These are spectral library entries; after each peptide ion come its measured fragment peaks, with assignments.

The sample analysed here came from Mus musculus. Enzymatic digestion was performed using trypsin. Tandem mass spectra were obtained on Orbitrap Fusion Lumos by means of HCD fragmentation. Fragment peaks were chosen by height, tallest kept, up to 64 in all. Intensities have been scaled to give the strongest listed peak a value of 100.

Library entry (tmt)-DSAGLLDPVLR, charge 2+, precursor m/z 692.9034
120.08:2%;136.08:2%;156.11:2%;
158.09:2% <y1-NH3+>;169.13:6% <int PV-CO>;175.12:16% <y1+>;
178.20:11%;197.13:6% <int PV>;213.09:1% <int DP>;
229.12:1% <int LD>;230.17:10% <intact tag>;248.18:1%;
271.18:7% <y2-NH3+>;273.21:3%;288.20:2% <y2+>;
310.21:3% <int PVL>;312.16:1% <int DPV>;327.24:1%;
345.20:10% <b1+>;376.28:5%;404.23:3% <a2+>;
432.23:6% <b2+>;447.31:1%;466.31:2% <y4-H2O+>;
467.30:9% <y4-NH3+>;473.33:2%;475.27:3% <a3+>;
484.32:100% <y4+>;489.36:2%;503.27:6% <b3+>;
532.29:1% <a4+>;560.29:15% <b4+>;582.32:1% <y5-NH3+>;
645.38:7% <a5+>;673.37:19% <b5+>;758.46:2% <a6+>;
786.46:10% <b6+>;803.48:2%;829.50:1%;
882.54:2% <y8+>;883.47:2% <b7-H2O+>;901.48:67% <b7+>;
953.58:2% <y9+>;1040.61:7% <y10+>;1097.60:3% <b9+>;
1155.64:2%;1226.67:4%;1229.68:5%;
1230.68:7%
Conf.: 0.99

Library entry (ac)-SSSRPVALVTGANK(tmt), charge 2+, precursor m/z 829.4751
169.13:10%;178.20:24%;197.13:10%;
227.11:9%;230.17:61% <intact tag>;268.17:24% <int PVA>;
286.10:7% <b3-H2O+>;296.14:4%;314.15:18%;
353.25:4%;376.28:22% <y1+>;381.25:13% <int PVAL>;
407.17:6%;425.18:5%;432.22:13% <a4+>;
443.19:9% <b4-NH3+>;460.22:41% <b4+>;460.52:14%;
460.78:9%;490.32:18% <y2+>;540.24:6% <b5-NH3+>;
561.36:9% <y3+>;618.38:27% <y4+>;628.34:6%;
639.31:6% <b6-NH3+>;669.41:5% <y11-NH3++>;699.38:6%;
710.35:10% <b7-NH3+>;719.42:44% <y5+>;764.95:4% <y13++>;
806.97:5%;807.46:10%;812.46:8% <a8+>;
814.47:9%;818.49:33% <y6+>;820.47:30% <p-H2O++>;
823.43:6% <b8-NH3+>;840.46:8% <b8+>;911.53:10% <a9+>;
931.58:20% <y7+>;939.53:6% <b9+>;1002.61:23% <y8+>;
1012.58:7%;1097.60:7% <b11+>;1101.68:6% <y9+>;
1140.64:16% <a12+>;1168.63:7% <b12+>;1185.66:6%;
1198.73:54% <y10+>;1254.68:10% <a13+>;1282.67:19% <b13+>;
1283.66:29%;1300.68:48%;1428.78:20%;
1456.79:5%;1458.80:4%;1459.80:5%;
1481.80:6%;1482.80:22%;1485.81:19%;
1499.82:79%;1500.81:100%;1502.83:53%;
1503.82:81%
Conf.: 0.99

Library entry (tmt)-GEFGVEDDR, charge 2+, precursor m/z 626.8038
120.08:14% <immonium F>;143.12:4%;158.09:6% <y1-NH3+>;
175.12:37% <y1+>;178.20:11%;201.09:6%;
203.10:8%;213.09:8%;230.17:33% <intact tag>;
231.10:25%;231.11:18%;241.08:4%;
248.18:4%;249.12:34%;259.11:18%;
273.12:6% <y2-NH3+>;277.12:12%;284.12:5%;
287.19:5% <b1+>;290.15:60% <y2+>;302.13:20%;
314.15:3%;332.16:4%;342.15:15%;
360.16:20%;376.28:42%;378.17:6%;
388.15:5% <y3-NH3+>;388.24:6% <a2+>;405.17:7% <y3+>;
416.23:14% <b2+>;443.19:5%;447.31:67%;
449.20:3%;471.19:15%;489.20:7%;
535.31:5% <a3+>;542.22:7%;558.34:14%;
560.24:4%;563.30:7% <b3+>;576.36:100%;
586.85:4%;620.32:31% <b4+>;675.42:63%;
690.31:5% <y6+>;691.40:14% <a5+>;719.39:16% <b5+>;
746.46:42%;820.44:3% <a6+>;837.37:11% <y7+>;
848.43:10% <b6+>;857.49:4%;875.50:17%;
963.46:32% <b7+>;976.55:10%;1023.44:7%;
1077.45:4%;1078.49:11% <b8+>;1080.46:5%;
1094.47:9%;1095.47:15%;1097.48:16%;
1098.48:21%
Conf.: 0.99

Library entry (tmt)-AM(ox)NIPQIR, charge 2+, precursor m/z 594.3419
158.09:1% <y1-NH3+>;175.12:8% <y1+>;178.20:3%;
226.12:6%;230.17:9% <intact tag>;271.18:2% <y2-NH3+>;
273.21:4% <a1+>;274.22:2%;288.20:2% <y2+>;
301.21:4% <b1+>;315.68:1%;324.19:1%;
339.20:2%;376.28:1%;384.24:1% <b2-CH4SO+>;
427.25:2%;444.28:8%;453.28:1%;
479.26:2%;496.29:8% <y4-NH3+>;498.29:11% <b3-CH4SO+>;
511.30:2%;513.31:7% <y4+>;526.82:22%;
553.83:1%;562.29:5% <b3+>;562.34:100% <p-CH4SO++>;
581.34:7%;583.38:7%;586.83:5%;
611.37:16% <b4-CH4SO+>;626.40:2% <y5+>;647.37:3% <a4+>;
675.37:4% <b4+>;723.41:1% <y6-NH3+>;740.44:5% <y6+>;
795.45:2%;797.46:1%;808.49:2%;
823.48:8% <y7-CH4SO+>;836.48:8% <b6-CH4SO+>;866.48:3%;
894.51:6%;900.48:1% <b6+>;948.53:1%;
949.57:1% <b7-CH4SO+>;951.54:2%;965.55:15%;
968.56:16%
Conf.: 0.99

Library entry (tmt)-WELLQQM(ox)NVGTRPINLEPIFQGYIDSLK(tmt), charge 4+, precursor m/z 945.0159
120.08:23% <immonium F>;136.08:22% <immonium Y>;178.20:10%;
178.20:48%;183.15:28% <int PI-CO>;211.14:15% <int PI>;
227.10:8% <int EP>;230.17:41% <intact tag>;276.13:13% <int FQ>;
359.21:11%;376.28:97% <y1+>;433.30:10%;
489.36:32% <y2+>;545.29:28% <b2+>;572.40:39%;
576.39:63% <y3+>;585.38:9%;656.42:18%;
658.38:39% <b3+>;666.80:10%;673.41:8% <y4-H2O+>;
684.45:13%;686.40:8%;691.42:86% <y4+>;
757.44:20%;758.44:22%;769.50:16%;
771.46:27% <b4+>;804.50:51% <y5+>;819.45:9%;
834.53:8%;835.53:10%;870.53:9%;
881.48:13%;882.58:10%;899.52:27% <b5+>;
921.52:13%;967.56:18% <y6+>;981.54:20% <y15-NH3++>;
1006.57:9% <y7-H2O+>;1007.58:12%;1013.54:15% <b15++>;
1024.08:9%;1024.59:67% <y7+>;1027.57:14% <b6+>;
1038.58:11% <y16++>;1070.08:11% <b16++>;1088.61:26%;
1102.60:100%;1120.60:10%;1121.11:16%;
1126.09:8% <b17-NH3++>;1134.60:88% <b17++>;1151.13:19%;
1183.13:10% <b18++>;1194.18:14%;1207.67:17%;
1225.67:10%;1239.67:18% <b19++>;1281.71:10% <y9-H2O+>;
1299.71:13% <y9+>;1317.77:11%;1355.74:9%;
1735.02:8%
Conf.: 0.98

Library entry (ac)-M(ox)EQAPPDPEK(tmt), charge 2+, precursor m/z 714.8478
141.10:2%;147.08:2%;162.06:2% <a1+>;
178.20:3%;185.09:3% <int PD-CO>;190.05:28% <b1+>;
200.10:1% <int QA>;212.10:1%;213.09:6% <int PD>;
230.17:7% <intact tag>;238.15:1%;240.10:12% <int EQ-H2O>;
241.13:1%;255.10:3% <b2-CH4SO+>;258.11:9% <int EQ>;
301.69:13%;310.14:11% <int PPD>;311.14:2% <int EQA-H2O>;
312.12:1%;318.11:1%;319.10:5% <b2+>;
329.15:2% <int EQA>;336.12:6%;359.20:1%;
376.28:16% <y1+>;383.16:3% <b3-CH4SO+>;407.73:5% <y5++>;
429.14:1% <b3-H2O+>;436.18:1%;445.24:1%;
447.15:4% <b3+>;447.25:1% <y6-H2O++>;454.19:6% <b4-CH4SO+>;
456.26:43% <y6++>;505.32:5% <y2+>;518.19:6% <b4+>;
536.23:2% <int PPDPE>;554.25:3%;584.36:2% <y3-H2O+>;
601.37:1%;602.37:100% <y3+>;717.40:11% <y4+>;
754.37:2%;756.39:1%;757.38:2%;
814.45:19% <y5+>;893.49:2% <y6-H2O+>;911.50:43% <y6+>;
959.51:1%;982.54:3% <y7+>;1027.50:1%;
1171.59:1%
Conf.: 0.99